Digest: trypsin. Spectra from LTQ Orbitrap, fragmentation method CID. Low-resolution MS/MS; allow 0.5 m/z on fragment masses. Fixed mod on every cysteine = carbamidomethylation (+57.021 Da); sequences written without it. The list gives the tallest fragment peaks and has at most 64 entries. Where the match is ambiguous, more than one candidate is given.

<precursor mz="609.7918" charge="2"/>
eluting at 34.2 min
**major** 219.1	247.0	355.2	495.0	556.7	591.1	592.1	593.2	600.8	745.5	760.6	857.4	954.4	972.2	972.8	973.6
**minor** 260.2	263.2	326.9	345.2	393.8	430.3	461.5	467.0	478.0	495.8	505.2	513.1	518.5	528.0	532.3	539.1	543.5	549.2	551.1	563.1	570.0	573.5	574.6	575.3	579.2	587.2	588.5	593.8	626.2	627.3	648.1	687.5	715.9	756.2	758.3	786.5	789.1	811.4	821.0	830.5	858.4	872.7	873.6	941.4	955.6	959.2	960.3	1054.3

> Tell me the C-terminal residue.
Lysine (K)

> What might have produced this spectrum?
DMDTYYGLLK (99%)

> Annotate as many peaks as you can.
ion	m/z
a2	219.1
b2	247.0
y2	260.2
y3-H2O	355.2
y4	430.3
y9-H2O 2+	543.5
p-H2O 2+	600.8
b5	626.2
y6	756.2
b6	789.1
y7	857.4
y7 isotope	858.4
b8-H2O	941.4
b8	959.2
y8	972.2
b9-H2O	1054.3